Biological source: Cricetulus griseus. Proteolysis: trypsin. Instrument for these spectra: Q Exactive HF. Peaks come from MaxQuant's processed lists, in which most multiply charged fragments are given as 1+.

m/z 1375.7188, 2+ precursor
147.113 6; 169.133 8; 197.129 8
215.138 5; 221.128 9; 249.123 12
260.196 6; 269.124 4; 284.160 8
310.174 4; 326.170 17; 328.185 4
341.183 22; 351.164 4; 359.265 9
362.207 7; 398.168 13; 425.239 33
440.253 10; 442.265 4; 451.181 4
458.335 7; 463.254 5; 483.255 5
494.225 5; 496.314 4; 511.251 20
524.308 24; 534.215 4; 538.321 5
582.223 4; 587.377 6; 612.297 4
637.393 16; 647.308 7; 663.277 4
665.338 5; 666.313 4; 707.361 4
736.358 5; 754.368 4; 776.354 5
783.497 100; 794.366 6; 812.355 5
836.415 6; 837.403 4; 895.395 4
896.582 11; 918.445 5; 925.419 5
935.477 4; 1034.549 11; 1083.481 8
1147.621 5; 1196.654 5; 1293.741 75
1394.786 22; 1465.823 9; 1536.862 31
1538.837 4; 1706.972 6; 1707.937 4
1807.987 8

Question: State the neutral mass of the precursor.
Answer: The m/z less the proton mass (1.00728), all multiplied by 2, is 2749.423 Da.

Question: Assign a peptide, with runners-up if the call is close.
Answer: TFITSDFMTGIAATPGNEIPVEVVLK
Certainty: 99%
Other contenders: none

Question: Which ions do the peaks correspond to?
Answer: y(7) = 783.50, y(12) = 1293.74, int(PVEV) = 425.24, y(15) = 1536.86, int(PVEVV) = 524.31, y(13) = 1394.79, int(AATP) = 341.18, int(PGNEI) = 511.25, int(PVE) = 326.17, int(PVEVVL) = 637.39, int(PGNE) = 398.17, b(2) = 249.12, y(8) = 896.58, y(14) = 1465.82, a(2) = 221.13, y(3) = 359.27, b(10)-H2O = 1083.48, int(PV) = 197.13, int(PV-CO) = 169.13, b(6)-H2O = 647.31, y(4) = 458.34, b(3) = 362.21, y(2) = 260.20, y(5) = 587.38, y(1) = 147.11, b(7)-H2O = 794.37, y(17) = 1706.97, b(4) = 463.25, int(IT) = 215.14, b(8)-H2O = 925.42, int(TSDF) = 451.18, int(VEV-H2O) = 310.17, int(VEV) = 328.19, int(PGN) = 269.12

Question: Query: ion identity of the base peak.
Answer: What appears at m/z 783.497 is y(7), namely the last 7 residues (PVEVVLK), charge 1+.

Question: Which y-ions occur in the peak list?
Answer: y1, y2, y3, y4, y5, y7, y8, y12, y13, y14, y15 and y17.